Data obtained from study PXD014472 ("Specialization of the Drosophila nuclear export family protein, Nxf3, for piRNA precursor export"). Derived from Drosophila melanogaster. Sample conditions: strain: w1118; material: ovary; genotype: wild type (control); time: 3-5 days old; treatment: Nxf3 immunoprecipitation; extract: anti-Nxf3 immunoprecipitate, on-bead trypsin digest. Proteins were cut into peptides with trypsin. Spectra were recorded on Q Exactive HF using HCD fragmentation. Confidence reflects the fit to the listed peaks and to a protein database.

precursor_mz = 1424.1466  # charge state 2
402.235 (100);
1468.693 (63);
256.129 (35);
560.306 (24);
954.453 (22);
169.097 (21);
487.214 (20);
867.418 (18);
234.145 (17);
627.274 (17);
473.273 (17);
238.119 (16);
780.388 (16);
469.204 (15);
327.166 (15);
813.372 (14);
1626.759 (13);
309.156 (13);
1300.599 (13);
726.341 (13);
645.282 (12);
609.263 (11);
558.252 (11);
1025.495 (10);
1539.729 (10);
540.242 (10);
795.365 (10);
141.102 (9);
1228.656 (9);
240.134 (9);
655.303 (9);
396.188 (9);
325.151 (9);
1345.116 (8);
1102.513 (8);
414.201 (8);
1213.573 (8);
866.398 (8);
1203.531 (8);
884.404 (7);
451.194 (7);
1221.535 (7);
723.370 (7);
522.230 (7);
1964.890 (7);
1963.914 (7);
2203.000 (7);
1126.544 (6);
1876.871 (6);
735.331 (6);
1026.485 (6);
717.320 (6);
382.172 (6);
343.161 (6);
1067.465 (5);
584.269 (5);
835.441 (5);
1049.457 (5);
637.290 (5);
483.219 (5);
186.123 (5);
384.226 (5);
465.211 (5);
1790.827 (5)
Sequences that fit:
- SAPASSGSPAASSYSAPASSTASSGYSAPASK 99%
Molecular formula: C118H183N33O49 | Calculated monoisotopic mass: 2846.2842 Da | Matched intensity: 82% | Bond coverage: 24 of 31 | Observed mass: 2846.279 Da
Assigned peaks:
402.235 (100) y4+;
1468.693 (63) y16+;
256.129 (35) b3+;
560.306 (24) y6+;
954.453 (22) y10+;
169.097 (21) int. AP;
487.214 (20) int. PASSGS;
867.418 (18) y9+;
234.145 (17) y2+;
627.274 (17) b8-H2O+;
473.273 (17) y5+;
238.119 (16) b3-H2O+;
780.388 (16) y8+;
469.204 (15) ?;
327.166 (15) b4+;
813.372 (14) b10+;
1626.759 (13) y18+;
309.156 (13) b4-H2O+;
1300.599 (13) y14+;
726.341 (13) y16-NH3++;
645.282 (12) b8+;
609.263 (11) ?;
558.252 (11) b7+;
1025.495 (10) y11+;
1539.729 (10) y17+;
540.242 (10) b7-H2O+;
795.365 (10) b10-H2O+;
141.102 (9) int. AP-CO;
1228.656 (9) ?;
240.134 (9) int. APA;
655.303 (9) ?;
396.188 (9) b5-H2O+;
325.151 (9) ?;
1345.116 (8) y30++;
1102.513 (8) ?;
414.201 (8) b5+;
1213.573 (8) y13+;
866.398 (8) b11-H2O+;
1203.531 (8) b14-H2O+;
884.404 (7) b11+;
451.194 (7) ?;
1221.535 (7) b14+;
723.370 (7) y7+;
522.230 (7) ?;
1964.890 (7) ?;
1963.914 (7) y21+;
2203.000 (7) y24+;
1126.544 (6) y12+;
1876.871 (6) y20+;
735.331 (6) ?;
1026.485 (6) ?;
717.320 (6) ?;
382.172 (6) ?;
343.161 (6) int. PASS;
1067.465 (5) ?;
584.269 (5) ?;
835.441 (5) ?;
1049.457 (5) ?;
637.290 (5) ?;
483.219 (5) b6-H2O+;
186.123 (5) ?;
384.226 (5) y4-H2O+;
465.211 (5) ?;
1790.827 (5) ?